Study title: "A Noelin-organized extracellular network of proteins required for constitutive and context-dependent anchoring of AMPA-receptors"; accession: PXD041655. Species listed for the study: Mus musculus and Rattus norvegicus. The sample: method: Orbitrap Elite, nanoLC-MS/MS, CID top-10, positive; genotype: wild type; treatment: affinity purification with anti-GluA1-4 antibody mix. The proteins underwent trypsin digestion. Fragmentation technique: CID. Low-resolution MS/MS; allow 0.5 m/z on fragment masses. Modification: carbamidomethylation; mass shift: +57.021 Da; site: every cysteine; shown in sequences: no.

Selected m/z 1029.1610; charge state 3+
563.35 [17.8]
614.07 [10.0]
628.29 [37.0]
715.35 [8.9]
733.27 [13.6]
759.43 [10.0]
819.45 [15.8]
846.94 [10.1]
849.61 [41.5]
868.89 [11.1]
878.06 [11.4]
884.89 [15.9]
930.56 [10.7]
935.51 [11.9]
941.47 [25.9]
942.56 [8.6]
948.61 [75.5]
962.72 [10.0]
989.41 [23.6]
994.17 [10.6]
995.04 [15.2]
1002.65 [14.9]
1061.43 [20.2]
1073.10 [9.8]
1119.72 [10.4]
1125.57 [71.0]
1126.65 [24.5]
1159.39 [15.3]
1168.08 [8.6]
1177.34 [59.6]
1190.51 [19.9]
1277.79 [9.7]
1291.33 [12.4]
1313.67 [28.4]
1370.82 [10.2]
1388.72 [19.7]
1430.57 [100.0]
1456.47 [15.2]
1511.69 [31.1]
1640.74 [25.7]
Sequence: DTSSNDIN(deam)GGVEPTPSTVSTPSPSADLLGLR [probable]
Modified residues: deamidation on N8
Calculated mass: 3084.4735 Da
Protein match: AP-2 complex subunit alpha-1 (Ap2a1, P17426)
Neutral mass: 3084.461 Da
Residues whose order the peaks leave open: D1-N5, D6-I7, G9-V11, P13-T14, P15-V18, P21-S22, P23-L30
Fragment assignments: 563.35 y11²⁺; 614.07 y12²⁺; 715.35 b7-H2O; 733.27 b7; 849.61 y17²⁺; 878.06 b18-H2O²⁺; 930.56 b19²⁺; 941.47 y9; 942.56 y9 iso1; 948.61 y19²⁺; 1061.43 b11; 1073.10 b22²⁺; 1119.72 y23²⁺; 1125.57 y11; 1126.65 y11 iso1; 1168.08 y24-H2O²⁺; 1177.34 y24²⁺; 1190.51 b12; 1291.33 y26²⁺; 1313.67 y13; 1456.47 b30²⁺